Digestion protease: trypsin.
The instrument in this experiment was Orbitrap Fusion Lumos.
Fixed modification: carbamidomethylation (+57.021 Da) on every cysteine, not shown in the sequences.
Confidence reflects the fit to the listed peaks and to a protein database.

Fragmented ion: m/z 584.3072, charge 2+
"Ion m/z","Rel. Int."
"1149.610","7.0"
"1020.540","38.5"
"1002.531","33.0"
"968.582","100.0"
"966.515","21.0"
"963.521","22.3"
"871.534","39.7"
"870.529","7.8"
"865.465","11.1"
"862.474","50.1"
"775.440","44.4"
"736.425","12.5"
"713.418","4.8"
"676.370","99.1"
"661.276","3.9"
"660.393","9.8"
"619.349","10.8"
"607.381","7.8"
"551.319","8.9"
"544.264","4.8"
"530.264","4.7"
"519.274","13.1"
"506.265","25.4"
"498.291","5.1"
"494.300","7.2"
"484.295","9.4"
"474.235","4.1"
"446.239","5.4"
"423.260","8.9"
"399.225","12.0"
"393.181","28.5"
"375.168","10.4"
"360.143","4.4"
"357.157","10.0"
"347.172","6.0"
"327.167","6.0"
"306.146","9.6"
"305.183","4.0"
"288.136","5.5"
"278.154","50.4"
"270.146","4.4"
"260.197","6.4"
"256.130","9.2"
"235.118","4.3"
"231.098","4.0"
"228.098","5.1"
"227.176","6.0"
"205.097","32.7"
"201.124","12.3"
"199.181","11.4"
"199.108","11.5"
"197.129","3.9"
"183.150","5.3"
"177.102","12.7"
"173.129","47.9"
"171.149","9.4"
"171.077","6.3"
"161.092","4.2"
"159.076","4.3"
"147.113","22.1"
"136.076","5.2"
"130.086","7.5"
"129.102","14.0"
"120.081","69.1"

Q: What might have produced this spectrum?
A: FGTSVGLLDMK - 0.99

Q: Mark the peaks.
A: imm. F at 120.081, y1-H2O at 129.102, y1-NH3 at 130.086, y1 at 147.113, internal GT at 159.076, a2 at 177.102, internal LL-CO at 199.181, b2 at 205.097, internal LL at 227.176, y2 at 278.154, b3-H2O at 288.136, b3 at 306.146, b4-H2O at 375.168, b4 at 393.181, internal GLLD at 399.225, b5-H2O at 474.235, y4 at 506.265, y5 at 619.349, y6 at 676.370, b8 at 775.440, y8 at 862.474, y9 at 963.521, y10-H2O at 1002.531, y10 at 1020.540

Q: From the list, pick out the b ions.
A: b2, b3, b4 and b8.

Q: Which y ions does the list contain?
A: y1, y2, y4, y5, y6, y8, y9 and y10.

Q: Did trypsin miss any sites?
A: None.

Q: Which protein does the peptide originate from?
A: Uncharacterized protein (g.30733, A0A1B6GFJ7, Cuerna arida), residues 505 to 515; the same sequence is also encoded elsewhere (other genes: 1).